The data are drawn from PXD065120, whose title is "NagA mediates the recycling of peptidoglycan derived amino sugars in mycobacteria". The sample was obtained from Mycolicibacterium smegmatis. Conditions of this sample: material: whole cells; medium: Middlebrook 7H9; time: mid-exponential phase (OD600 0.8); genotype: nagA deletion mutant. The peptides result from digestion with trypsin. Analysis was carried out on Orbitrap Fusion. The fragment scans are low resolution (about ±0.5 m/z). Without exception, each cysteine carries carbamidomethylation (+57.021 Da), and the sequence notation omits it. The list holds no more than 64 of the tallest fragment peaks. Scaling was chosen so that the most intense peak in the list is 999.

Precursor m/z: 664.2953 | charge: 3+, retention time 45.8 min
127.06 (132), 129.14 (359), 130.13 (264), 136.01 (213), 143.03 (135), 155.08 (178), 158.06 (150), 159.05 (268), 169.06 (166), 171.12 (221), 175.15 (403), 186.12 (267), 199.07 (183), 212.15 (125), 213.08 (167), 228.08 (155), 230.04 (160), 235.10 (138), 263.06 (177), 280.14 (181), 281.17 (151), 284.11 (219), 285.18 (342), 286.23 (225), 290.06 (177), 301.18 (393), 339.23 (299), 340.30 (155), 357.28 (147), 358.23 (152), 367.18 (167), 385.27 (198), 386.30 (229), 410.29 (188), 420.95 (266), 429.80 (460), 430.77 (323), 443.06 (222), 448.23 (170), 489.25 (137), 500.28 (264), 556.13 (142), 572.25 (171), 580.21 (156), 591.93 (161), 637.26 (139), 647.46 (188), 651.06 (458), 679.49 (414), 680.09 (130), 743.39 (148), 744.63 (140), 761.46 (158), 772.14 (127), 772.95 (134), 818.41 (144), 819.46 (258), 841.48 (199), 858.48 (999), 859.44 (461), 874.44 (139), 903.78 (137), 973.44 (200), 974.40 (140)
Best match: ANDM[+15.9949]WGPTEDPNSAWKR, probability 0.99
Mods: oxidation on M4 | Mass error: +0.1 ppm | Intensity explained: 43% | Bonds covered: 11 of 16 | From protein: Diacylglycerol acyltransferase/mycolyltransferase Ag85B (fbpB, A0QU51) | Protein positions: 216-232 | Species: Mycolicibacterium smegmatis | Precursor neutral mass: 1989.864 Da
What each peak is:
127.06 132 n/a
129.14 359 n/a
130.13 264 n/a
136.01 213 n/a
143.03 135 n/a
155.08 178 n/a
158.06 150 a2 or y1-NH3
159.05 268 W immonium
169.06 166 b2-NH3
171.12 221 n/a
175.15 403 y1
186.12 267 b2
199.07 183 n/a
212.15 125 n/a
213.08 167 n/a
228.08 155 n/a
230.04 160 n/a
235.10 138 n/a
263.06 177 n/a
280.14 181 n/a
281.17 151 n/a
284.11 219 b3-NH3
285.18 342 y2-H2O
286.23 225 n/a
290.06 177 n/a
301.18 393 b3
339.23 299 n/a
340.30 155 n/a
357.28 147 n/a
358.23 152 n/a
367.18 167 n/a
385.27 198 n/a
386.30 229 n/a
410.29 188 n/a
420.95 266 n/a
429.80 460 y7(2+)
430.77 323 n/a
443.06 222 n/a
448.23 170 b4
489.25 137 y3
500.28 264 n/a
556.13 142 n/a
572.25 171 n/a
580.21 156 n/a
591.93 161 n/a
637.26 139 n/a
647.46 188 y5
651.06 458 y11(2+)
679.49 414 y12(2+)
680.09 130 n/a
743.39 148 n/a
744.63 140 n/a
761.46 158 y6
772.14 127 n/a
772.95 134 n/a
818.41 144 n/a
819.46 258 n/a
841.48 199 y7-NH3
858.48 999 y7
859.44 461 y7+i
874.44 139 n/a
903.78 137 n/a
973.44 200 y8
974.40 140 y8+i